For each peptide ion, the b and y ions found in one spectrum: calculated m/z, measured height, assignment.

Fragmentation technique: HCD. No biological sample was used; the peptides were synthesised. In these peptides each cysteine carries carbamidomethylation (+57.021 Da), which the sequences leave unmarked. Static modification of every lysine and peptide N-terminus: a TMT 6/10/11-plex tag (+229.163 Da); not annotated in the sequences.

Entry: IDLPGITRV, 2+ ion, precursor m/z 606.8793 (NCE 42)
274.187	40	y2
343.254	190	b1
375.235	50	y3
458.281	999	b2
545.341	30	y5
548.340	80	b8++
571.365	450	b3
642.393	210	y6
668.418	40	b4
725.440	460	b5
755.477	569	y7
838.524	110	b6
870.504	100	y8
939.571	30	b7

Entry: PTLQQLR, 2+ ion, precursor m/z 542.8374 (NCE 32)
175.119	999	y1
288.203	50	y2
416.262	40	y3
428.271	150	b2
541.355	270	b3
544.320	100	y4
657.404	50	y5
669.413	280	b4
758.452	90	y6
797.472	360	b5
910.556	130	b6

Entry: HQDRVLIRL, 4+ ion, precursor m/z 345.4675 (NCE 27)
132.102	25	y1
184.118	691	b1++
248.147	49	b2++
256.143	123	b4+++
288.203	284	y2
305.661	86	b3++
326.861	49	b6+++
367.229	419	b1
383.712	136	b4++
385.274	296	y6++
401.287	469	y3
433.246	86	b5++
442.787	567	y7++
489.788	111	b6++
506.817	999	y8++
514.371	197	y4
613.440	74	y5

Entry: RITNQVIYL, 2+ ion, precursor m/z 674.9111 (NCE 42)
132.102	20	y1
295.165	130	y2
357.727	130	b4++
386.271	40	b1
421.756	999	b5++
471.290	280	b6++
527.832	50	b7++
714.446	70	b4
842.505	180	b5
941.573	80	b6
1054.657	20	b7

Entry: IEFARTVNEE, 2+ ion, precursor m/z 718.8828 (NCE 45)
148.060	130	y1
343.254	699	b1
391.146	70	y3
423.755	190	b5++
472.297	999	b2
474.279	40	b6++
523.813	20	b7++
580.835	40	b8++
619.365	629	b3
645.356	30	b9++
690.402	370	b4
747.363	50	y6
818.400	80	y7
846.503	10	b5
965.469	180	y8
1094.511	90	y9

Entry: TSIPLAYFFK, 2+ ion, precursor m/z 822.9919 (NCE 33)
331.218	220	b1
376.276	270	y1
418.250	669	b2
523.344	230	y2
531.334	999	b3
557.829	30	y7++
628.387	30	b4
670.413	170	y3
741.471	100	b5
812.508	130	b6
833.476	160	y4
904.513	100	y5
975.571	60	b7
1017.597	30	y6
1114.650	519	y7
1122.640	40	b8
1227.734	20	y8
1269.708	20	b9
1314.766	40	y9